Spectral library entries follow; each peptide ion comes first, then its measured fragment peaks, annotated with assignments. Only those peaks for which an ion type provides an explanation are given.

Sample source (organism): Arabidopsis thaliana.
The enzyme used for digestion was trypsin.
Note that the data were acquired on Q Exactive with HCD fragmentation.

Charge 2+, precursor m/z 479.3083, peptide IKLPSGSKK
129.10 999 y1-H2O
130.09 20 y1-NH3
147.11 22 y1
224.18 16 b2-H2O
225.16 16 b2-NH3
242.19 176 b2
270.18 176 b5²⁺
275.21 13 y2
302.18 15 y6²⁺
329.15 43 internal-PSGS
337.26 58 b3-H2O
355.27 136 b3
419.26 25 y4
422.77 72 y8²⁺
457.24 119 internal-PSGSK
506.29 55 y5
585.34 76 y6-H2O
603.35 572 y6
698.42 44 y7-H2O
716.43 363 y7
844.53 19 y8
Estimated confidence: secure

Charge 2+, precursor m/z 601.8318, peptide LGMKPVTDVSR
158.09 54 y1-NH3
171.11 56 b2
175.12 304 y1
317.17 30 internal-GMK
361.22 167 y3
413.21 29 b8-NH3²⁺
577.30 43 y5
676.37 36 y6
773.42 999 y7
901.52 43 y8
Estimated confidence: secure